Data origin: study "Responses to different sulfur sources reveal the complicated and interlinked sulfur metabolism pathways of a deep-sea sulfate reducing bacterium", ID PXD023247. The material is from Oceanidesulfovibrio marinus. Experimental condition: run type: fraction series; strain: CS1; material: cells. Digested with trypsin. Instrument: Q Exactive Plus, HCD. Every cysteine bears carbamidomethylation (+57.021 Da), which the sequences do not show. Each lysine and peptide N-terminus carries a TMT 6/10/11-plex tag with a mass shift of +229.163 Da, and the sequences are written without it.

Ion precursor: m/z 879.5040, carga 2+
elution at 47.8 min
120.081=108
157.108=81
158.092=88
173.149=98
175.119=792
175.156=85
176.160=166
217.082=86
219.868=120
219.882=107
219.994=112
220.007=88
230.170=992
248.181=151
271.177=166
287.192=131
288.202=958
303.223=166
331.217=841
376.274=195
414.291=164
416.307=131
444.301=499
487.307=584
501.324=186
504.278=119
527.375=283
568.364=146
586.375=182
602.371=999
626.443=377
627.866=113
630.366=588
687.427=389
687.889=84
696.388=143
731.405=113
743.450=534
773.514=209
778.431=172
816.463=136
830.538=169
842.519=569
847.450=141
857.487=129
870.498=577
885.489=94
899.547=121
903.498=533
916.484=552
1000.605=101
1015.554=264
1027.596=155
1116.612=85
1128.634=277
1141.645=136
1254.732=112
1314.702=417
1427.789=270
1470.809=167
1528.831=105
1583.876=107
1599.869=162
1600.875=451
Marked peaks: 157.108 = y1-H2O; 158.092 = y1-NH3; 175.119 = y1; 217.082 = int SE; 230.170 = intact tag; 271.177 = y2-NH3; 288.202 = y2; 303.223 = a1; 331.217 = b1; 416.307 = a2; 444.301 = b2; 501.324 = b3; 504.278 = y4; 602.371 = a4; 630.366 = b4; 731.405 = y6; 743.450 = b5; 842.519 = b6; 870.498 = precursor-H2O^2+; 899.547 = b7; 916.484 = y8; 1015.554 = y9; 1027.596 = b8; 1128.634 = y10; 1141.645 = b9; 1254.732 = b10; 1314.702 = y12; 1427.789 = y13; 1470.809 = b12; 1583.876 = b13
Proposed peptides:
1. TLGELVGQNLSELR 99%
Formula: C73[13C]4H133N20[15N]O25; Precursor mass error: +2.8 ppm; Explained intensity: 64%; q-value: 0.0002; Protein match: MCE family protein (DQK91_08325, A0A6P1ZIE9); Position in protein: 214-227; Organism: Oceanidesulfovibrio marinus; Observed mass: 1756.993 Da